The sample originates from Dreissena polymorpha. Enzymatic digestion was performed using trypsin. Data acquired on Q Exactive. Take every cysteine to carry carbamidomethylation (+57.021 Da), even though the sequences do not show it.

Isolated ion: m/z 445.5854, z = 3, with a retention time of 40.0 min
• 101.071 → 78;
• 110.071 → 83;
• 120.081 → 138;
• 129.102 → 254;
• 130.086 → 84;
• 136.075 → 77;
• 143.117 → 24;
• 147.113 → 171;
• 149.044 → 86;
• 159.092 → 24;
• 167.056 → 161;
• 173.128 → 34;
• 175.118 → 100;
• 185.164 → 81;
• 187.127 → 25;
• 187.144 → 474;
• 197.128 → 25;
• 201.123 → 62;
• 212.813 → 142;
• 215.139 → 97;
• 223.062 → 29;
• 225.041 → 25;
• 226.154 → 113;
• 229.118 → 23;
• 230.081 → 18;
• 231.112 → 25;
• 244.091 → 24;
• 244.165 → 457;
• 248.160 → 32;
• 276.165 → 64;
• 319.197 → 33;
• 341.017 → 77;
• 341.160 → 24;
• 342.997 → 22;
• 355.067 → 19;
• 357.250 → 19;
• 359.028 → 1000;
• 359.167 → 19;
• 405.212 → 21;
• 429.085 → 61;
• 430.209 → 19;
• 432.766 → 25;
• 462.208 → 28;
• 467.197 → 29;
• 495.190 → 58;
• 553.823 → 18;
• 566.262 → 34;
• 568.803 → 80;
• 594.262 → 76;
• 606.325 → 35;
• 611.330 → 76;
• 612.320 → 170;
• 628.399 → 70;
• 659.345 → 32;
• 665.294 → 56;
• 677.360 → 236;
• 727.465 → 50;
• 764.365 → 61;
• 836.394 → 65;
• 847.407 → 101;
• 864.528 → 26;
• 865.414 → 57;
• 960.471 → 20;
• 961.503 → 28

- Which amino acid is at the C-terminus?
  It is lysine (K).

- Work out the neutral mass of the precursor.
  Neutral mass = 3 × (m/z − 1.00728) = 1333.734 Da.

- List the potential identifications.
  IDQNHVAVTLPK (prob. 99%)

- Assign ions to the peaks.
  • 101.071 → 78 Q immonium;
• 110.071 → 83 H immonium;
• 120.081 → 138 unknown;
• 129.102 → 254 y1-H2O;
• 130.086 → 84 y1-NH3;
• 136.075 → 77 unknown;
• 143.117 → 24 unknown;
• 147.113 → 171 y1;
• 149.044 → 86 unknown;
• 159.092 → 24 unknown;
• 167.056 → 161 unknown;
• 173.128 → 34 unknown;
• 175.118 → 100 unknown;
• 185.164 → 81 unknown;
• 187.127 → 25 unknown;
• 187.144 → 474 unknown;
• 197.128 → 25 unknown;
• 201.123 → 62 a2;
• 212.813 → 142 unknown;
• 215.139 → 97 unknown;
• 223.062 → 29 unknown;
• 225.041 → 25 unknown;
• 226.154 → 113 y2-H2O;
• 229.118 → 23 b2;
• 230.081 → 18 unknown;
• 231.112 → 25 unknown;
• 244.091 → 24 unknown;
• 244.165 → 457 y2;
• 248.160 → 32 unknown;
• 276.165 → 64 unknown;
• 319.197 → 33 unknown;
• 341.017 → 77 unknown;
• 341.160 → 24 unknown;
• 342.997 → 22 unknown;
• 355.067 → 19 unknown;
• 357.250 → 19 y3;
• 359.028 → 1000 unknown;
• 359.167 → 19 unknown;
• 405.212 → 21 unknown;
• 429.085 → 61 unknown;
• 430.209 → 19 unknown;
• 432.766 → 25 y8++;
• 462.208 → 28 unknown;
• 467.197 → 29 unknown;
• 495.190 → 58 int. DQNH;
• 553.823 → 18 y10++;
• 566.262 → 34 unknown;
• 568.803 → 80 unknown;
• 594.262 → 76 unknown;
• 606.325 → 35 unknown;
• 611.330 → 76 y11++;
• 612.320 → 170 unknown;
• 628.399 → 70 y6;
• 659.345 → 32 unknown;
• 665.294 → 56 unknown;
• 677.360 → 236 unknown;
• 727.465 → 50 y7;
• 764.365 → 61 unknown;
• 836.394 → 65 unknown;
• 847.407 → 101 unknown;
• 864.528 → 26 y8;
• 865.414 → 57 unknown;
• 960.471 → 20 unknown;
• 961.503 → 28 unknown